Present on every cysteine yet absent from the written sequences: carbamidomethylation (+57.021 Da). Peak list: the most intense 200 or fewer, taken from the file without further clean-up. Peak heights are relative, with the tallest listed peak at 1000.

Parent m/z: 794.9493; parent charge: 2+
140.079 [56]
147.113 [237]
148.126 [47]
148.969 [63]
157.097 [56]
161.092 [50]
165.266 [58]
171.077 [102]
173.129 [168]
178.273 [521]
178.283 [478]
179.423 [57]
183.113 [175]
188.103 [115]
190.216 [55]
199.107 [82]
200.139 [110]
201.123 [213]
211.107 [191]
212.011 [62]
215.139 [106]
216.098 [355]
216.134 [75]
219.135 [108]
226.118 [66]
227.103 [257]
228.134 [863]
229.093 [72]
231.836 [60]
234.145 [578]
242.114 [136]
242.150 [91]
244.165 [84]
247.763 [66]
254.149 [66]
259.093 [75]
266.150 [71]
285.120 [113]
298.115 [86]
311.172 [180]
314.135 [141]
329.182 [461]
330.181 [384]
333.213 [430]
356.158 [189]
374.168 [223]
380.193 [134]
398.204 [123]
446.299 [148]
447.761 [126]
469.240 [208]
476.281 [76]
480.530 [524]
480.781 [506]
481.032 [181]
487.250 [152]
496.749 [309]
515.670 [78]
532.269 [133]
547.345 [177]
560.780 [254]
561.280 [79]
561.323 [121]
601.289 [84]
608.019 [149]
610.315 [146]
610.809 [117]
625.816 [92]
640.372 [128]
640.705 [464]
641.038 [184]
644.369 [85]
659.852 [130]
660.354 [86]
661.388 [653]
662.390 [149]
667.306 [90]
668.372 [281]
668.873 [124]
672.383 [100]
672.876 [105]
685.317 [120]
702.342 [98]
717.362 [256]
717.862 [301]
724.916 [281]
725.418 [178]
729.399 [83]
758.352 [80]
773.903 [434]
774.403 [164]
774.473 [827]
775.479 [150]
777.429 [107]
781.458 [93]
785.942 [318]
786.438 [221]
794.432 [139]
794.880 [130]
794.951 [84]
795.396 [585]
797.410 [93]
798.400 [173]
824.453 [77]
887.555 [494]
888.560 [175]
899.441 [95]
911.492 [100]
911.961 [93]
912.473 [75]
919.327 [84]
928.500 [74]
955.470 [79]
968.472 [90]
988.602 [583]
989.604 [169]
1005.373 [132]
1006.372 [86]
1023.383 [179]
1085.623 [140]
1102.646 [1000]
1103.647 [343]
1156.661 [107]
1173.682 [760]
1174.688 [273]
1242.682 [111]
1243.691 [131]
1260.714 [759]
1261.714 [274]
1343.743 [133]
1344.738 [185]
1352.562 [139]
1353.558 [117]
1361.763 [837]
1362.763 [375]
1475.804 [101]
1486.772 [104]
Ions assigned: no ion series assigned
Peptide: unidentified

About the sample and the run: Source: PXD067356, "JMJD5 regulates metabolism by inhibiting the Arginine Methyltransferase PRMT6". The study covers Homo sapiens and Mus musculus. Enzyme: trypsin. Setup: Orbitrap Fusion Lumos, HCD.